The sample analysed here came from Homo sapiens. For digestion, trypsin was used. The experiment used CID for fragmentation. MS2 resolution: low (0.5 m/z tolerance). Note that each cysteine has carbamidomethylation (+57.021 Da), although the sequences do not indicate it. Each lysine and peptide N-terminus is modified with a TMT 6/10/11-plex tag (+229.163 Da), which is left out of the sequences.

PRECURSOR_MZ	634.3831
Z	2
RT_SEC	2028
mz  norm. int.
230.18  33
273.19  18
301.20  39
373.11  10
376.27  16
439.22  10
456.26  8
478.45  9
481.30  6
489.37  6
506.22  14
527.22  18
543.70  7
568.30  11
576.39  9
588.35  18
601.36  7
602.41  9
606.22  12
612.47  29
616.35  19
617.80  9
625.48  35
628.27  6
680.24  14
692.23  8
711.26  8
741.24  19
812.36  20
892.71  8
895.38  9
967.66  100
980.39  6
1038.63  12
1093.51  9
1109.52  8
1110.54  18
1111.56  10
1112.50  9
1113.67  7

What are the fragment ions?
m/z 273.19: a(1)
m/z 301.20: b(1)
m/z 439.22: y(4)-NH3
m/z 456.26: y(4)
m/z 527.22: b(3)
m/z 625.48: p-H2O++
m/z 628.27: y(6)
m/z 711.26: b(5)
m/z 741.24: y(7)
m/z 812.36: b(6)
m/z 967.66: y(9)
m/z 980.39: b(8)
m/z 1093.51: b(9)

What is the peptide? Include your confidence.
APELATPAIR (confidence 0.99)